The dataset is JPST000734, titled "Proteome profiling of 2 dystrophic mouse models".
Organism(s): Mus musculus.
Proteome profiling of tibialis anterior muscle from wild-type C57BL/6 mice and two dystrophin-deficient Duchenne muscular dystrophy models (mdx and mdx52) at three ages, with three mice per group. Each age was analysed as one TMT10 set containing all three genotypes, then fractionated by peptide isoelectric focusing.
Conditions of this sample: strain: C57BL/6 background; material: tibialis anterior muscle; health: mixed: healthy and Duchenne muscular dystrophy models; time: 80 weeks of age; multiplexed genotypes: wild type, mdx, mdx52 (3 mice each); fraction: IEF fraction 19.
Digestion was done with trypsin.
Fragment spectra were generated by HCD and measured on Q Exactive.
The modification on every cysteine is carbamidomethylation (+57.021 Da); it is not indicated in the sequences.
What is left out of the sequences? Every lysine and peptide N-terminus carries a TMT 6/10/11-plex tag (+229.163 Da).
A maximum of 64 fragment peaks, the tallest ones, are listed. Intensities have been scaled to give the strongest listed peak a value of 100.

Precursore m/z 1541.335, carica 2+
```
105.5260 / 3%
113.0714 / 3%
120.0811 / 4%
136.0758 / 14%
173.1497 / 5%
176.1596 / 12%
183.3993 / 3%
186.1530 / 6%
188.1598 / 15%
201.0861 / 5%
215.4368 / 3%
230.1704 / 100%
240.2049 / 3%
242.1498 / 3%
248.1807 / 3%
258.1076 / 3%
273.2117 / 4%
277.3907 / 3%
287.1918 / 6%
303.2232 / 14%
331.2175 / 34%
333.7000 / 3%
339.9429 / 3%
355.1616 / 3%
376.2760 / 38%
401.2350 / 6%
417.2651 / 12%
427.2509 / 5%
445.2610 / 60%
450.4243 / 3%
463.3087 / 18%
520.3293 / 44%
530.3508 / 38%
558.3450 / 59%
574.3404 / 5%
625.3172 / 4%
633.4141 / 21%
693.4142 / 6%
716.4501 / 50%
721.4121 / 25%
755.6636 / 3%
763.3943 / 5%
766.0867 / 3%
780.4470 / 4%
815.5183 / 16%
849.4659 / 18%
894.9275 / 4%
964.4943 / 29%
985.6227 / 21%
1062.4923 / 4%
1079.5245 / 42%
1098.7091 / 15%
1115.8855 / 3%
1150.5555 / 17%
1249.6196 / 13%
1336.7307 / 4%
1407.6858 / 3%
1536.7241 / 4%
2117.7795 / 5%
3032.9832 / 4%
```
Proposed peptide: TNLYQDDAVTGEAAGLALGLVM[Oxidation]LGSK - 0.99
Modifications: oxidation on M22
Molecular formula: C129[13C]8H227N31[15N]2O44S
Calculated monoisotopic mass: 3080.6469 Da
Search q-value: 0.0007
Protein match: 26S proteasome non-ATPase regulatory subunit 1 (Psmd1, Q3TXS7)
Species: Mus musculus
Measured neutral mass: 3080.655 Da
Peak labels: y1 at 376.2760, y2 at 463.3087, y3 at 520.3293, y4 at 633.4141, y5 at 780.4470, b1 at 331.2175, b2 at 445.2610, b3 at 558.3450, b4 at 721.4121, b5 at 849.4659, b6 at 964.4943, b7 at 1079.5245, b8 at 1150.5555, b9 at 1249.6196, b11 at 1407.6858, b12 at 1536.7241, y5-CH4SO at 716.4501, y6-CH4SO at 815.5183, y8-CH4SO at 985.6227, y9-CH4SO at 1098.7091, b2-H2O at 427.2509, b7-NH3 at 1062.4923, a1 at 303.2232, a2 at 417.2651, a3 at 530.3508, a4 at 693.4142, internal EA at 201.0861, internal AGL at 242.1498, internal GEA at 258.1076, imm. Y at 136.0758, cleaved tag at 230.1704